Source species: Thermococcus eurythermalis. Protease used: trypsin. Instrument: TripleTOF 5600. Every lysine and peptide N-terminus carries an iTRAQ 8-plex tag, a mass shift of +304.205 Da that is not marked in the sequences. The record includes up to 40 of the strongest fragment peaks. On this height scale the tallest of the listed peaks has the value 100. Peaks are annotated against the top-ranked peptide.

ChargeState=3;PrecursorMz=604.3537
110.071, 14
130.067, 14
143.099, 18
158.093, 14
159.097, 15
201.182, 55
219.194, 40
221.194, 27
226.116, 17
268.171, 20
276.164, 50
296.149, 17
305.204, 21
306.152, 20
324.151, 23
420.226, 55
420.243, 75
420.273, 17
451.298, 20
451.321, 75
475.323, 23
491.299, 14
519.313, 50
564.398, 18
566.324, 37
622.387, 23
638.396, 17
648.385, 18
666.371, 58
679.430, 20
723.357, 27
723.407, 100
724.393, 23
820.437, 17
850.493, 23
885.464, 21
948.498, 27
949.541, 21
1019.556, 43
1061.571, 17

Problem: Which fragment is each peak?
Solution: 451.321: y1 +K; 566.324: y2 +D; 679.430: y3 +I; 420.243: b1 +D; 519.313: b2 +V; 666.371: b3 +F; 723.407: b4 +G; 820.437: b5 +P; 948.498: b7 +AG; 1019.556: b8 +A; 648.385: b3-H2O; 491.299: a2; 638.396: a3; 226.116: internal GPA

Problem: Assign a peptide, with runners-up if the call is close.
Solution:
1. DVFGPAGALIDK, probability 99%